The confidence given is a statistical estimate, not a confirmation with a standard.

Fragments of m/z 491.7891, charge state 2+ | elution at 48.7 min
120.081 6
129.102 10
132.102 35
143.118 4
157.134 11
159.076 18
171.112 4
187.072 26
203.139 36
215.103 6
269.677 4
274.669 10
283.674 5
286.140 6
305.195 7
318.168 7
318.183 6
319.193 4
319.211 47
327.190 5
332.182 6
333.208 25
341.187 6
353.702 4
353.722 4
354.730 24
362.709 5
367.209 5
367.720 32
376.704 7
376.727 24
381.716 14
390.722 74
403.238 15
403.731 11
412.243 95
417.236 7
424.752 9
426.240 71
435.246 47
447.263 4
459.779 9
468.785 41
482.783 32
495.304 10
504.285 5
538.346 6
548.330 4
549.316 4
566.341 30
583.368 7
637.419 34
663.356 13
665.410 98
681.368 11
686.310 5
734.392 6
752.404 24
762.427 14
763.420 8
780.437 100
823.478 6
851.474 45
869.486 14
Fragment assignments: 132.102 y1, 203.139 y2, 318.168 y3, 417.236 y4, 367.209 b3, 495.304 b4, 566.341 b5, 283.674 b5^2, 665.410 b6, 333.208 b6^2, 780.437 b7, 390.722 b7^2, 851.474 b8, 426.240 b8^2, 548.330 b5-H2O, 549.316 b5-NH3, 274.669 b5-H2O^2, 762.427 b7-H2O, 381.716 b7-H2O^2, 538.346 a5, 637.419 a6, 823.478 a8, 482.783 parent-H2O^2, 143.118 int(AV-CO), 159.076 int(DA-CO), 171.112 int(AV), 187.072 int(DA), 215.103 int(VD), 286.140 int(AVD)
Candidate: [Gln->pyro-Glu]-QVRKAVDAL
Match confidence: 0.99
Competing matches: none close
Formula: C43H75N13O13
Calculated mass: 981.5607 Da
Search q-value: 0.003
Taxon: Homo sapiens
Order taken from the database: Q1-R3

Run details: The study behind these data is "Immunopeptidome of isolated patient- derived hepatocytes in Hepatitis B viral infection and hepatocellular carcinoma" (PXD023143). The sample under study is from Homo sapiens. Protease: none. Peptides were fragmented with HCD and the spectra were recorded on Orbitrap Fusion Lumos.